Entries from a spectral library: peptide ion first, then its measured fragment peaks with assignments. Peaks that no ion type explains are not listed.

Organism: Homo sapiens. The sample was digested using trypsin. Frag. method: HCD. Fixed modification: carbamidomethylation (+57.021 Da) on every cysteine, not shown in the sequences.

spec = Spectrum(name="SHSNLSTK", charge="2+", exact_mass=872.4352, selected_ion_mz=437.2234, mass=[110.072, 129.102, 130.086, 147.113, 197.103, 202.081, 207.086, 225.098, 230.150, 248.160, 294.118, 315.166, 335.191, 384.701, 393.707, 408.162, 426.171, 428.219, 448.275, 521.243, 539.255, 608.273, 649.350], relInt=[14, 28, 15, 27, 19, 5, 7, 100, 6, 14, 6, 5, 15, 8, 19, 4, 4, 24, 7, 7, 8, 5, 74], label=["imm H", "y1-H2O", "y1-NH3", "y1", "a2", "internal SN", "b2-H2O", "b2", "y2-H2O", "y2", "b3-H2O", "internal SNL", "y3", "y7-H2O^2+", "y7^2+", "b4-H2O", "b4", "precursor-H2O^2+", "y4", "b5-H2O", "b5", "b6-H2O", "y6"])
Reliability: very high